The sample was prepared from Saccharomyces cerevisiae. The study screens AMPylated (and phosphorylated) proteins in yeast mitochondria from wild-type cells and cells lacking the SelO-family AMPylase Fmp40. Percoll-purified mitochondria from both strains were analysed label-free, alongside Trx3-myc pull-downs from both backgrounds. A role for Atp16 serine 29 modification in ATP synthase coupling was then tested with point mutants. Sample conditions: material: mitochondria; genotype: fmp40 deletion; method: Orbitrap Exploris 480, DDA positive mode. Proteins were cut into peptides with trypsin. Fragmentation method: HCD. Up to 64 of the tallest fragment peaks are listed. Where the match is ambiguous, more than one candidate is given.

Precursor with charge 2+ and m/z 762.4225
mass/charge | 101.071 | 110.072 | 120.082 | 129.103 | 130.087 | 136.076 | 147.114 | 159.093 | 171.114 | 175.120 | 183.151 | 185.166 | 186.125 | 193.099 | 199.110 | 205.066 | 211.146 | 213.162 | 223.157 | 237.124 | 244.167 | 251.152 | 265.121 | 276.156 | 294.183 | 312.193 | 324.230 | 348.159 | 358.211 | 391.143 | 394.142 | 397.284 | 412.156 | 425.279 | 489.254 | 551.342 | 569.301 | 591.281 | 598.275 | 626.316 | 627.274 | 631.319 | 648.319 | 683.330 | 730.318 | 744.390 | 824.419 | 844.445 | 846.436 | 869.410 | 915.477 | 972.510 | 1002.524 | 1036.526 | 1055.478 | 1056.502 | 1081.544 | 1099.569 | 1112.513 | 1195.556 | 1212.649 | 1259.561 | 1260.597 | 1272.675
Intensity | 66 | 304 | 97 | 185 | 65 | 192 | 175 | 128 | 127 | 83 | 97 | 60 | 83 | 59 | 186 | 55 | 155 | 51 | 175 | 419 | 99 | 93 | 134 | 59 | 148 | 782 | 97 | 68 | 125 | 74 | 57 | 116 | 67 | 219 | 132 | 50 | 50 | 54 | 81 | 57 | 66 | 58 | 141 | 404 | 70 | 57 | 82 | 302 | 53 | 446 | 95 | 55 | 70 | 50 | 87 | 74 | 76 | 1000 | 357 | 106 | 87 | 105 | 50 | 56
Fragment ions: 147.11 y1 +K, 276.16 y2 +E, 648.32 y6, 844.45 y8 +PV, 915.48 y9 +A, 1002.52 y10 +S, 1099.57 y11 +P, 1212.65 y12 +L, 199.11 b2 +TP, 312.19 b3 +L, 425.28 b4 +L, 129.10 y1-H2O, 130.09 y1-NH3, 1081.54 y11-H2O, 294.18 b3-H2O, 171.11 a2, 397.28 a4, 324.23 PLL internal
Peptide matches:
1) TPLLPSAPVGTVDEK (confidence 0.99)
PTMs: none | Precursor error: +4.0 ppm | Explained intensity: 42% | Protein: Rotenone-insensitive NADH-ubiquinone oxidoreductase, mitochondrial (NDI1, P32340) | Location: 91-105 | Organism: Saccharomyces cerevisiae | Precursor neutral mass: 1522.830 Da | Specificity: one end was not made by the enzyme | Residues whose order the peaks leave open: T1-P2, P8-V9, G10-D13